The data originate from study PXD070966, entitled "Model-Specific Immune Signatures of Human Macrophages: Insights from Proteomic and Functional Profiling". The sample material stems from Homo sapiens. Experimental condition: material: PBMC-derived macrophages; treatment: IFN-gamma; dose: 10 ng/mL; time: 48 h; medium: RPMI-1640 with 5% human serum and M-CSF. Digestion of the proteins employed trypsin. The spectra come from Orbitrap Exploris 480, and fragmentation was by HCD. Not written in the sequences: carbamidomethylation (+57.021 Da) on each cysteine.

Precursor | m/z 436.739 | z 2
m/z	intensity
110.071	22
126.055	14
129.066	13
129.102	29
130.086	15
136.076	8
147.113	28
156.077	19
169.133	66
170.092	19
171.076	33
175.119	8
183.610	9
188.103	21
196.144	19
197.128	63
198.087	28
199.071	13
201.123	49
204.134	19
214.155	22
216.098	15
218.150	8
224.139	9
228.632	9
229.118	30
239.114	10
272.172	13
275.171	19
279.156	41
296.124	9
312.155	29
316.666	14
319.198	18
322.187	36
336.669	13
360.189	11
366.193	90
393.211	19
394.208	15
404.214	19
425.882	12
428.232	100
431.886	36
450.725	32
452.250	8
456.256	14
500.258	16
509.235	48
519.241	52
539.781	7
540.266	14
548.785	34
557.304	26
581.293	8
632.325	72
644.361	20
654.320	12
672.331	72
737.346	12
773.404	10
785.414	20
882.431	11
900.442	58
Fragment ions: 147.113 is y1 +K; 218.150 is y2 +A; 644.361 is y6; 773.404 is y7 +E; 229.118 is b2 +VE; 129.102 is y1-H2O; 130.086 is y1-NH3; 540.266 is b5-H2O; 201.123 is a2
Best hit: VELESPAK
Conf.: confident
Alternatives: none found
Modifications: none | Elemental formula: C38H65N9O14 | Calculated monoisotopic mass: 871.4651 Da | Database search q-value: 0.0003 | Organism: Homo sapiens | Measured neutral mass: 871.463 Da | Order taken from the database: L3-P6